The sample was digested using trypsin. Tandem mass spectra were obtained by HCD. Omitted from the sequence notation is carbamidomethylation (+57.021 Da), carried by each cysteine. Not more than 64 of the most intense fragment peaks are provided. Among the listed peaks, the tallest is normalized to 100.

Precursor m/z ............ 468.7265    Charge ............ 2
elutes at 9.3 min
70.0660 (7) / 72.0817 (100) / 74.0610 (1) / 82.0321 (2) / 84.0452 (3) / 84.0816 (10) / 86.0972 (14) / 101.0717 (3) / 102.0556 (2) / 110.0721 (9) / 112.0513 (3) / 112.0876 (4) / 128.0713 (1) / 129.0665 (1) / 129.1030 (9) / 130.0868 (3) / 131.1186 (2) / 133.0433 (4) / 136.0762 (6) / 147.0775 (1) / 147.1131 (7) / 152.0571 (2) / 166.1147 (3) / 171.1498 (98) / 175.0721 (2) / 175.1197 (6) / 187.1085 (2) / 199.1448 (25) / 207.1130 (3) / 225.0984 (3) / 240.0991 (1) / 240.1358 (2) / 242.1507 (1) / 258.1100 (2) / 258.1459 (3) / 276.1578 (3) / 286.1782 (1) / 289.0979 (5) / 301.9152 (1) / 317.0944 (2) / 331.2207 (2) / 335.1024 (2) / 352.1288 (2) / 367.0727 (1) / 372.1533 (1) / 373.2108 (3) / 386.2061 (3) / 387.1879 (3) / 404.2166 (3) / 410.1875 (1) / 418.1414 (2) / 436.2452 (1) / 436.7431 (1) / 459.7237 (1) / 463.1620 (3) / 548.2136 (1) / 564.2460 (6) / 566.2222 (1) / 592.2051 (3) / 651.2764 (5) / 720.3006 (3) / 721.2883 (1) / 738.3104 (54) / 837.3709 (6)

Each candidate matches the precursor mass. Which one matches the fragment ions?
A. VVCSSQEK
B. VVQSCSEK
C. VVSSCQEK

C - VVSSCQEK.

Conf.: 0.99
Annotation: imm(V) at 72.0817, imm(E-H2O) at 84.0452, imm(K-NH3) at 84.0816, imm(Q) at 101.0717, imm(E) at 102.0556, y1-H2O at 129.1030, y1-NH3 at 130.0868, imm(C(cam)) at 133.0433, internal-SS-CO at 147.0775, y1 at 147.1131, a2 at 171.1498, internal-SS at 175.0721, internal-VS at 187.1085, b2 at 199.1448, internal-QE-H2O at 240.0991, internal-QE at 258.1100, y2-H2O at 258.1459, y2 at 276.1578, b3 at 286.1782, internal-CQ at 289.0979, internal-SSC-H2O at 317.0944, internal-SSC at 335.1024, b4 at 373.2108, y3-H2O at 386.2061, y3-NH3 at 387.1879, y3 at 404.2166, y7-H2O++ at 410.1875, internal-CQE at 418.1414, precursor-H2O++ at 459.7237, internal-SSCQ at 463.1620, y4 at 564.2460, y5 at 651.2764, y6-H2O at 720.3006, y6-NH3 at 721.2883, y6 at 738.3104, y7 at 837.3709